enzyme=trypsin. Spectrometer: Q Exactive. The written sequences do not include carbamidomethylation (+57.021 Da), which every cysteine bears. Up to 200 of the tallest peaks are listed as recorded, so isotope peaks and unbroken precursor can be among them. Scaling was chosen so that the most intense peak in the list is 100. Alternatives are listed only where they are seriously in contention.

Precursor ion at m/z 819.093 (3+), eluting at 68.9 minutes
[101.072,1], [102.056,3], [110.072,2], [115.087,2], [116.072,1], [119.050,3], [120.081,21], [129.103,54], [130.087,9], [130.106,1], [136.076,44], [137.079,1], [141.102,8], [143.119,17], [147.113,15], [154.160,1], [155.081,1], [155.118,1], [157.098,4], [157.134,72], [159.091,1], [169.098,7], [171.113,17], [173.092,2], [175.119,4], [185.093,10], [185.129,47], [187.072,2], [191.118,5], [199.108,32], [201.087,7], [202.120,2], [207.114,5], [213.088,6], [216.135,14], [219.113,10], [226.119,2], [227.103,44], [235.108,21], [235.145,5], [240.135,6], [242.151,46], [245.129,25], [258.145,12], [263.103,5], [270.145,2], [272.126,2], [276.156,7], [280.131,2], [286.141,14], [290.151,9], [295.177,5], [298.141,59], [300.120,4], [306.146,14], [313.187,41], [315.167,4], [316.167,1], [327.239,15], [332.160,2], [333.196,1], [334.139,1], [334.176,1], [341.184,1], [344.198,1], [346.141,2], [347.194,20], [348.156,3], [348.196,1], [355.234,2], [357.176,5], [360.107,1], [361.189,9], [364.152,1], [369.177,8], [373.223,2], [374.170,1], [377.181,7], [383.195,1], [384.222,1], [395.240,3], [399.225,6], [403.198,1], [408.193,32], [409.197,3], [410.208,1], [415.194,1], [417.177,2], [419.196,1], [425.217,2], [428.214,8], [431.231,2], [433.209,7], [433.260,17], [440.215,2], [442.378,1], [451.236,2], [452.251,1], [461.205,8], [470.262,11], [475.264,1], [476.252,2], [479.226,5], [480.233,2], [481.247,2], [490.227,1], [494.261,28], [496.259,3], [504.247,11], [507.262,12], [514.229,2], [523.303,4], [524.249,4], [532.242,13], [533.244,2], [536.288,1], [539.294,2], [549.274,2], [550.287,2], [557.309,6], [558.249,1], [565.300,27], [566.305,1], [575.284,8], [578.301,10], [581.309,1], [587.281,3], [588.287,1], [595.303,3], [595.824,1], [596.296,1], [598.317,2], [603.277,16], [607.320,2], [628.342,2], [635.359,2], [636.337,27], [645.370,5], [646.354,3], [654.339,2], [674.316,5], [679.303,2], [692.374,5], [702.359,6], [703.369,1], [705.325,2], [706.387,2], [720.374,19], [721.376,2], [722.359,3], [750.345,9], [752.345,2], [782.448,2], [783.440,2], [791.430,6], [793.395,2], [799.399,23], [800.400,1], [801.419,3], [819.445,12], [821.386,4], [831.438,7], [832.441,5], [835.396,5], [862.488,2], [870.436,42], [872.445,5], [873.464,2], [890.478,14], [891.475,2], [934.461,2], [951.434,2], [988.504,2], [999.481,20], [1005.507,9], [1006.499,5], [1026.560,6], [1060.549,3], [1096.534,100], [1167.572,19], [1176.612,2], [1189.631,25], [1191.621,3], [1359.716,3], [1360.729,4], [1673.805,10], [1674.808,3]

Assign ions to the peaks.
- y_1, 147.113
- y_2, 276.156
- y_3, 347.194
- y_4, 494.261
- y_5, 565.300
- y_6, 636.337
- y_7, 799.399
- y_8, 870.436
- y_9, 999.481
- y_10, 1096.534
- y_11, 1167.572
- b_2, 185.129
- b_3, 242.151
- b_4, 355.234
- b_5, 470.262
- b_8, 782.448
- b_10, 1026.560
- b_11, 1189.631
- y_1-H2O, 129.103
- y_1-NH3, 130.087
- y_2-H2O, 258.145
- y_4-H2O, 476.252
- y_11-H2O^2, 575.284
- b_5-H2O, 452.251
- a_2, 157.134
- a_4, 327.239
- AP-CO internal, 141.102
- LG-CO internal, 143.119
- PS-CO internal, 157.098
- AP internal, 169.098
- LG internal, 171.113
- EA-CO internal, 173.092
- PS internal, 185.093
- AF-CO internal, 191.118
- PE-CO internal, 199.108
- EA internal, 201.087
- AY-CO internal, 207.114
- DP internal, 213.088
- SK internal, 216.135
- AF internal, 219.113
- PE internal, 227.103
- AY internal, 235.108
- PF internal, 245.129
- APE-H2O internal, 280.131
- GLD internal, 286.141
- AAF internal, 290.151
- PSK-H2O internal, 295.177
- APE internal, 298.141
- DPS internal, 300.120
- AYA internal, 306.146
- PSK internal, 313.187
- YVA internal, 334.176
- EAY-H2O internal, 346.141
- FAE internal, 348.156
- AAFA internal, 361.189
- EAY internal, 364.152
- APEA internal, 369.177
- KPF internal, 373.223
- AYAA internal, 377.181
- GLDP internal, 383.195
- LGLD internal, 399.225
- PFY internal, 408.193
- FYV internal, 410.208
- AFAE internal, 419.196
- DPSK internal, 428.214
- YVAP internal, 431.231
- PEAY internal, 461.205
- FYVA internal, 481.247
- PFYV internal, 507.262
- PEAYA internal, 532.242
- KPFY internal, 536.288
- PSKPF internal, 557.309
- PFYVA internal, 578.301
- PEAYAA internal, 603.277
- PSKPFY internal, 720.374
- Imm-E, 102.056
- Imm-F, 120.081
- Imm-Y, 136.076
- y_1-H2O M+1, 130.106
- Imm-Y M+1, 137.079
- y_3 M+1, 348.196
- PFY internal M+1, 409.197
- PEAYA internal M+1, 533.244
- y_5 M+1, 566.305
- PSKPFY internal M+1, 721.376
- y_7 M+1, 800.400

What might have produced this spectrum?
ALGLDPSKPFYVAPEAYAAFAEK
Posterior probability: 99%

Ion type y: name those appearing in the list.
y1, y2, y3, y4, y5, y6, y7, y8, y9, y10 and y11.

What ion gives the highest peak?
m/z: 1096.534 | Ion: y_10 | Description: the last 10 residues (PEAYAAFAEK), charge 1+